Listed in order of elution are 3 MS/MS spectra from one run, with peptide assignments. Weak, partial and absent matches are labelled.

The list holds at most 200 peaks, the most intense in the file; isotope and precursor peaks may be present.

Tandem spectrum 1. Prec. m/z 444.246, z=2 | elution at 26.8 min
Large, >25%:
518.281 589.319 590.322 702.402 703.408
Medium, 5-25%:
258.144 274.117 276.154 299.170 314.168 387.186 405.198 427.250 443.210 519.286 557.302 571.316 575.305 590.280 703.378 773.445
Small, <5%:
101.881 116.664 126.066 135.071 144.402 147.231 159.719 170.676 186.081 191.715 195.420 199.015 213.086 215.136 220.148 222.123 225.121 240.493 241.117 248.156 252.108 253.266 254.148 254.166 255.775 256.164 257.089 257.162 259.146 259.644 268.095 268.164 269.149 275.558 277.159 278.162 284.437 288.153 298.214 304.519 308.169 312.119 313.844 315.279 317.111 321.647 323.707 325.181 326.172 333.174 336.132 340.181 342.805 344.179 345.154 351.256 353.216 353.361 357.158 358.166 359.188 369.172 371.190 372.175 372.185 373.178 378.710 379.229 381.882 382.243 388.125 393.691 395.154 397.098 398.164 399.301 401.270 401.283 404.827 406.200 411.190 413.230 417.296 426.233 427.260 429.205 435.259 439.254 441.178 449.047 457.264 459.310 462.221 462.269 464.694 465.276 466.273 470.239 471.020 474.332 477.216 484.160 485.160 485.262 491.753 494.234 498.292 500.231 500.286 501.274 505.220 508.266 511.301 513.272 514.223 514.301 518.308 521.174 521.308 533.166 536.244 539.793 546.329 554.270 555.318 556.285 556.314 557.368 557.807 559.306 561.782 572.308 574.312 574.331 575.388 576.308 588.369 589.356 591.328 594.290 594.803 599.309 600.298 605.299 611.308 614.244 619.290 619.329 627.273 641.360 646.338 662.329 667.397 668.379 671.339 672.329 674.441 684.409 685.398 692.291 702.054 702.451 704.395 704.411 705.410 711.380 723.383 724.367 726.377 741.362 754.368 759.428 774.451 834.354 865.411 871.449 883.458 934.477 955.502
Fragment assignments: no ion series assigned
Best hit: unassigned

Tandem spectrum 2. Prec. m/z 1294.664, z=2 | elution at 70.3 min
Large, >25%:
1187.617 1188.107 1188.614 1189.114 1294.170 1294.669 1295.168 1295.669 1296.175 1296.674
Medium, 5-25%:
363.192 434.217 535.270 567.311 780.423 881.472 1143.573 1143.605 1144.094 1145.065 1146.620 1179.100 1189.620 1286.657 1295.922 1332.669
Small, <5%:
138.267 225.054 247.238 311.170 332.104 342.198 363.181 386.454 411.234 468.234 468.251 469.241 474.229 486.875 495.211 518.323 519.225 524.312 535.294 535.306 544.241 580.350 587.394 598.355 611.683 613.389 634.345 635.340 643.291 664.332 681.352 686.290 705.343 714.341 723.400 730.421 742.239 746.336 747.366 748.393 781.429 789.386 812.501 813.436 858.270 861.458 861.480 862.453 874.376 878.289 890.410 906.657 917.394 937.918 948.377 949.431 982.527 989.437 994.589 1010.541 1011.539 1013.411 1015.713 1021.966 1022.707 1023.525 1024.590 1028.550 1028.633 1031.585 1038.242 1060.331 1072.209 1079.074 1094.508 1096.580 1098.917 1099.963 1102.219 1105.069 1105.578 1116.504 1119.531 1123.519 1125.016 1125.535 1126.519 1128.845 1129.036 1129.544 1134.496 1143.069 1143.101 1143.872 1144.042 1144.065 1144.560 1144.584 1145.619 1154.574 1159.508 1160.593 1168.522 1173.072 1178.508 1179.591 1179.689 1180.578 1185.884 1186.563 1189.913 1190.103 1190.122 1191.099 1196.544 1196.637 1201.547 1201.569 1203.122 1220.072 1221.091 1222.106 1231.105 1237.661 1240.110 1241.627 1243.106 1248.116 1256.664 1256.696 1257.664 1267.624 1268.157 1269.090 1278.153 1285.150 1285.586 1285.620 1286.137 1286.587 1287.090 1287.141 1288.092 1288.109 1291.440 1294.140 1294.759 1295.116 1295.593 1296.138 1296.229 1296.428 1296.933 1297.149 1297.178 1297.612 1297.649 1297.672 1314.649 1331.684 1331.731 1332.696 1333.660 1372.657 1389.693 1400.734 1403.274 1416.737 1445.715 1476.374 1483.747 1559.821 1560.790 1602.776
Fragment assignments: y11 (1146.620); y13 +DA (1332.669); y15 +DI (1560.790); y22^2 (1188.107); y23^2 +V (1237.661); b3 +[+57.0215]-GVP (311.170); b6 +QIE (681.352); b7 +V (780.423); b8 +T (881.472); b9 +F (1028.550); b10 +D (1143.573); b11 +I (1256.664); y13-H2O (1314.649); y22-H2O^2 (1179.100); b5-NH3 (535.294); b6-NH3 (664.332); b9-H2O (1010.541); b10-NH3 (1126.519); parent-NH3^2 (1286.137); parent^2 (1294.669); int(PQIEV) (567.311); b7 13C (781.429); b9-H2O 13C (1011.539); y22^2 13C (1188.614); y22^2 13C2 (1189.114); y22^2 13C3 (1189.620); b11 13C (1257.664); parent^2 13C (1295.168); parent^2 13C2 (1295.669); parent^2 13C3 (1296.175)
Best hit: [+57.0215]-GVPQIEVTFDIDANGILSVTATDR
Confidence: possible, 40%
Close rivals: something unlisted (possible, 60%)

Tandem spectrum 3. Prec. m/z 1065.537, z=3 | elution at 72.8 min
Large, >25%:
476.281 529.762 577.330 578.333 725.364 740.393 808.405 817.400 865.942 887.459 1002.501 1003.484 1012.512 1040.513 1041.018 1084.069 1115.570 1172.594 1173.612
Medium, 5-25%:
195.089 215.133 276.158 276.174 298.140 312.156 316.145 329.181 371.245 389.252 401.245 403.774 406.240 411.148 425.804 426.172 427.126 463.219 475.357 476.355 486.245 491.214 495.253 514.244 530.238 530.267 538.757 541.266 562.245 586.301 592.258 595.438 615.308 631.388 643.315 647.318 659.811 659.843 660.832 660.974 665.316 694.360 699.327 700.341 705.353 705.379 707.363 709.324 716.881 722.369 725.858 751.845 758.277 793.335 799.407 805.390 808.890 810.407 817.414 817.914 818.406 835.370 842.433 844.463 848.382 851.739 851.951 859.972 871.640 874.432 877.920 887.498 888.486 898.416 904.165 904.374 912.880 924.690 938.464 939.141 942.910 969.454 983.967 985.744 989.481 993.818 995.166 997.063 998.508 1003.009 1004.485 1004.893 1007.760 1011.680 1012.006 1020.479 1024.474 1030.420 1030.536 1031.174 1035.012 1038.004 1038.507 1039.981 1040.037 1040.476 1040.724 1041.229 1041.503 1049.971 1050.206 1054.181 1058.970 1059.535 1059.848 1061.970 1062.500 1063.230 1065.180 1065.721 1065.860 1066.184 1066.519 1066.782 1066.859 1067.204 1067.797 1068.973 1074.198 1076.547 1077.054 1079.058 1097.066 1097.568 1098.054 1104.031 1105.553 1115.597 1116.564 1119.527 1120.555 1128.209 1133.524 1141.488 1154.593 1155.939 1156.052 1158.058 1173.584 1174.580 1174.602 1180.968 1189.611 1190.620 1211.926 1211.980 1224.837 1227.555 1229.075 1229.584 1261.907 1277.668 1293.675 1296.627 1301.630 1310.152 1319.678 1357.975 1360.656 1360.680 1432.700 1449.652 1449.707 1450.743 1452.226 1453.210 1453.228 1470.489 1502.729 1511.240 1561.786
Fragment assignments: no ion series assigned
Best hit: unknown

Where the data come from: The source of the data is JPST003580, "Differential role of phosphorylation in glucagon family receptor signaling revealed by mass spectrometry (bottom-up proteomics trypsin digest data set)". The sample derives from Homo sapiens. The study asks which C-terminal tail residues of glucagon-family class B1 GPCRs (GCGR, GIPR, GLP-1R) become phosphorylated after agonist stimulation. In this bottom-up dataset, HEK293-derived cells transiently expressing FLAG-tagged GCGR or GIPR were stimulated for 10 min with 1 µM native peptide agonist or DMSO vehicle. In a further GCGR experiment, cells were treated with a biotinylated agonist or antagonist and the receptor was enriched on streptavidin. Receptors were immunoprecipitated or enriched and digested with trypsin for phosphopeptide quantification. Conditions of this sample: strain: FreeStyle 293-F; material: cells; treatment: GIP (1-42); dose: 1 µM; time: 10 min. The sample was digested using trypsin.